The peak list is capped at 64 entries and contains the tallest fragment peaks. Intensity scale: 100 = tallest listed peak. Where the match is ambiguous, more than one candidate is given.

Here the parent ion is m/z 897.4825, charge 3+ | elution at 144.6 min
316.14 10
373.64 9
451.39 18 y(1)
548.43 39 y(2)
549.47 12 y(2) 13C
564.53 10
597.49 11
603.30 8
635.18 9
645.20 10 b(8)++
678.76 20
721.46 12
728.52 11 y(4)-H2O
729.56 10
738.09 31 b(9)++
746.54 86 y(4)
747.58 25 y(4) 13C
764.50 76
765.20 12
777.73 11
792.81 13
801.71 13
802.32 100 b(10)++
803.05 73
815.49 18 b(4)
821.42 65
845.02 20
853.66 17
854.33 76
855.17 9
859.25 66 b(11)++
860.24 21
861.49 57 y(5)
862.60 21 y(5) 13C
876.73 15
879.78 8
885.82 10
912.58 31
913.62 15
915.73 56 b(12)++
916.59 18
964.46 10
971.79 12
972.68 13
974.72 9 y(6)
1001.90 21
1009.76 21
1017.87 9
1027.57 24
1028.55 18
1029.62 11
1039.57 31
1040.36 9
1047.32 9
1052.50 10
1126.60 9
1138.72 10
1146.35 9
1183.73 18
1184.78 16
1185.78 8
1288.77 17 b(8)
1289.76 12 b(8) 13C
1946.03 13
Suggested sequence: [TMTpro]-TVFYTNEEWELLDPTPK[TMTpro] - confident, 99%
Modifications: a TMTpro tag on the N-terminus and a TMTpro tag on K17; Formula: C113[13C]14H190N22[15N]4O37; Theoretical neutral mass: 2689.4136 Da; Bonds covered: 9 of 16; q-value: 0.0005; Protein: TBC1 domain family member 2B (TBC1D2B, Q9UPU7); Location: 246-262; Residues whose order the peaks leave open: T1-Y4, T5-E8, P14-T15

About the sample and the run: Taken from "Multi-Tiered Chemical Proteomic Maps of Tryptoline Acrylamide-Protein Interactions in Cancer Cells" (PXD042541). organism=Homo sapiens. Sample conditions: strain: Ramos; material: cells. Proteins were digested with trypsin. The fragmentation method was CID. Fragments were measured at unit resolution, so match them within 0.5 m/z.